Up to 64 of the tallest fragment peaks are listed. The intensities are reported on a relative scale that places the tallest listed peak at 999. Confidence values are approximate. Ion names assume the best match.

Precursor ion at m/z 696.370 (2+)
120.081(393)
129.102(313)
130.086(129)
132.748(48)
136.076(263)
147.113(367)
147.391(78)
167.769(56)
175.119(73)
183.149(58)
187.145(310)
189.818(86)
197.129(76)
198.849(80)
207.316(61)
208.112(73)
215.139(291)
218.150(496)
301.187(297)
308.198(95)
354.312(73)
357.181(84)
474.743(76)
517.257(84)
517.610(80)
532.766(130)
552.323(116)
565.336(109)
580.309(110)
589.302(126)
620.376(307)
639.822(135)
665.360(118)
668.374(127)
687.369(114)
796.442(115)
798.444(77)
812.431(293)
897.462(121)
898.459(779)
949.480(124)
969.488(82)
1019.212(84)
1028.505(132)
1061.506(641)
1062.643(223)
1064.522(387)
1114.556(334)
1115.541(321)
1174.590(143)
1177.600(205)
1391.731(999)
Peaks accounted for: y1 +K = 147.113; y2 +A = 218.150; y6 = 665.360; y7 +F = 812.431; y8 +H = 949.480; y9 +N(+0.98) = 1064.522; y9²⁺ = 532.766; y10 +L = 1177.600; y10²⁺ = 589.302; y11²⁺ +T = 639.822; b2 +LT = 215.139; b5 +LN(+0.98)H = 580.309; b9 = 1061.506; b10 +L = 1174.590; y1-H2O = 129.102; y1-NH3 = 130.086; b2-H2O = 197.129; a2 = 187.145; prec-H2O²⁺ = 687.369; prec = 1391.731; F immonium = 120.081; Y immonium = 136.076
Top hit: LTLN(+0.98)HFGNYLAK
Estimated confidence: 0.99
Mods: deamidation on N4
Monoisotopic mass: 1390.7245 Da
Backbone bonds with an ion: 9 of 11
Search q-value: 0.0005
Order not shown by the fragments: G7-Y9

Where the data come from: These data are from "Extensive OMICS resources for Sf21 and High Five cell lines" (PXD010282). Species listed for the study: Spodoptera frugiperda and Trichoplusia ni. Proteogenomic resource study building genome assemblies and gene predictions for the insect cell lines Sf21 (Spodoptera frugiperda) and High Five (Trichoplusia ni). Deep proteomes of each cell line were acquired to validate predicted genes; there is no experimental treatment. Sample details: strain: High Five; material: cells; extract: tryptic peptides, high pH reversed-phase prefractionated; method: MaxQuant Andromeda peak list, HCD FTMS. Peptides were produced with trypsin as the protease. Fragments with a clear isotope pattern were recalculated as singly charged ions.